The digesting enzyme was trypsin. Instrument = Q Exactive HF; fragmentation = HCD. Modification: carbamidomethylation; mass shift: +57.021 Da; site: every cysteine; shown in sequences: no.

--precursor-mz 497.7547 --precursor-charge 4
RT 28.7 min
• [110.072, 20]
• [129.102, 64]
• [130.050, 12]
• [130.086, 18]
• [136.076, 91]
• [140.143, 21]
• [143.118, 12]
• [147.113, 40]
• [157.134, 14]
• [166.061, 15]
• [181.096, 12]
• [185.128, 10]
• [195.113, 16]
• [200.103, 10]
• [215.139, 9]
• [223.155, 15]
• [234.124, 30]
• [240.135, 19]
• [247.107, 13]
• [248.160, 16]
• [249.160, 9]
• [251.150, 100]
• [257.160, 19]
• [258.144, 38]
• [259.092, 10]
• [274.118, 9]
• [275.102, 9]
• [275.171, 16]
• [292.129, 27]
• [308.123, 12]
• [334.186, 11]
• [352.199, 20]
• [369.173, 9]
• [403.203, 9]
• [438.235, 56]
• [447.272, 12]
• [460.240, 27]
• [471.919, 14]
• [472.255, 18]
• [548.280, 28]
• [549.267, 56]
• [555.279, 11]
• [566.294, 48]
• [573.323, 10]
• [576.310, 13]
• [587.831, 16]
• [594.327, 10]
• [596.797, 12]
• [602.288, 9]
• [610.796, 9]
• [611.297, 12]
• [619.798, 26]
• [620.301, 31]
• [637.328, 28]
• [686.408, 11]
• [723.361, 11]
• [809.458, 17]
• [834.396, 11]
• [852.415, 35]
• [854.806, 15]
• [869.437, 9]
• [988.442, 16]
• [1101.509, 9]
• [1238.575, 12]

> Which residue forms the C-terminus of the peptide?
K (lysine).

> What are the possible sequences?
{"LHTLEEEKEELAQYQK": "99%"}

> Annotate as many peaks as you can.
m/z 110.072: H immonium
m/z 129.102: y1-H2O
m/z 130.086: y1-NH3
m/z 136.076: Y immonium
m/z 147.113: y1
m/z 157.134: int(LA-CO)
m/z 185.128: int(LA)
m/z 200.103: int(AQ)
m/z 215.139: int(TL)
m/z 223.155: a2
m/z 251.150: b2
m/z 257.160: y2-H2O
m/z 258.144: y2-NH3
m/z 259.092: int(EE)
m/z 275.171: y2
m/z 292.129: int(QY)
m/z 334.186: b3-H2O
m/z 352.199: b3
m/z 438.235: y3
m/z 447.272: b4-H2O
m/z 548.280: y4-H2O
m/z 549.267: y4-NH3
m/z 555.279: b9^2
m/z 566.294: y4
m/z 576.310: b5-H2O
m/z 594.327: b5
m/z 610.796: b10-H2O^2
m/z 611.297: b10-H2O^2 iso1
m/z 619.798: b10^2
m/z 620.301: y5-NH3
m/z 637.328: y5
m/z 723.361: b6
m/z 834.396: b7-H2O
m/z 852.415: b7
m/z 869.437: y14^2
m/z 1238.575: b10

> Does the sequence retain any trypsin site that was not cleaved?
1 altogether: after K8.

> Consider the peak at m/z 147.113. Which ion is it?
m/z 147.113: y1, the last residue (K), charge 1+.

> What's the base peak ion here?
The peak at m/z 251.150 comes from b2, that is, the first 2 residues (LH), charge 1+.